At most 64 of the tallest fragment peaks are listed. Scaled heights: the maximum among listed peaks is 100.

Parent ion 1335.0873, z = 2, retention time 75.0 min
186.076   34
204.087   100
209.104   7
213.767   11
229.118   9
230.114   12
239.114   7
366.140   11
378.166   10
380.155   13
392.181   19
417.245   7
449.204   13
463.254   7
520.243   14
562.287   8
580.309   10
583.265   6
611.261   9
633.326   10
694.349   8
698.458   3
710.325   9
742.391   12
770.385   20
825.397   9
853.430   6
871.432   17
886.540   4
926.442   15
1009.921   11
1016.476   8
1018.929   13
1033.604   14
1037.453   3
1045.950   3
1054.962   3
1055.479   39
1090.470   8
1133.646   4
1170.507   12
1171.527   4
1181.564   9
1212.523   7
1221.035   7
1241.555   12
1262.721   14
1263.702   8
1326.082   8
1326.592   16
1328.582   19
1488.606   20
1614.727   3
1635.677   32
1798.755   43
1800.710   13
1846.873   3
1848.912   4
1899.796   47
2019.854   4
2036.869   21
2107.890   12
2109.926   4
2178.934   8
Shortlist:
#1 IDYVAAHTYFC(cam)SADETMNYLER: 0.99
Calculated monoisotopic mass: 2668.1574 Da | Precursor error: +1.0 ppm | Matched intensity: 64% | Taxon: Dreissena polymorpha | Observed mass: 2668.160 Da | Residues the ladder does not order: I1-D2, L20-R22
Peak assignments:
186.076   34 = ?
204.087   100 = ?
209.104   7 = int. AH
213.767   11 = ?
229.118   9 = b2
230.114   12 = ?
239.114   7 = int. HT
366.140   11 = ?
378.166   10 = int. DYV
380.155   13 = ?
392.181   19 = b3
417.245   7 = y3
449.204   13 = int. DYVA
463.254   7 = ?
520.243   14 = int. NYLE
562.287   8 = b5
580.309   10 = y4
583.265   6 = ?
611.261   9 = ?
633.326   10 = b6
694.349   8 = y5
698.458   3 = ?
710.325   9 = ?
742.391   12 = a7
770.385   20 = b7
825.397   9 = y6
853.430   6 = b8-H2O
871.432   17 = b8
886.540   4 = ?
926.442   15 = y7
1009.921   11 = y16-H2O 2+
1016.476   8 = b9-H2O
1018.929   13 = y16 2+
1033.604   14 = ?
1037.453   3 = ?
1045.950   3 = ?
1054.962   3 = ?
1055.479   39 = y8
1090.470   8 = ?
1133.646   4 = ?
1170.507   12 = y9
1171.527   4 = ?
1181.564   9 = b10
1212.523   7 = y20-NH3 2+
1221.035   7 = y20 2+
1241.555   12 = y10
1262.721   14 = ?
1263.702   8 = ?
1326.082   8 = precursor-H2O 2+
1326.592   16 = precursor-NH3 2+
1328.582   19 = y11
1488.606   20 = y12
1614.727   3 = ?
1635.677   32 = y13
1798.755   43 = y14
1800.710   13 = ?
1846.873   3 = ?
1848.912   4 = ?
1899.796   47 = y15
2019.854   4 = ?
2036.869   21 = y16
2107.890   12 = y17
2109.926   4 = ?
2178.934   8 = y18

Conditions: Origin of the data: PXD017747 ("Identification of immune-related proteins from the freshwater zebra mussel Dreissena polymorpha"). Taxonomy: Dreissena polymorpha. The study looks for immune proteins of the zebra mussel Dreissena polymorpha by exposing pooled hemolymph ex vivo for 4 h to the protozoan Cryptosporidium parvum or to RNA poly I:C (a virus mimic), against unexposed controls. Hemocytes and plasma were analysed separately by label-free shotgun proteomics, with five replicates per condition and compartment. Enzymatic digestion was performed using trypsin. Instrument | Q Exactive HF.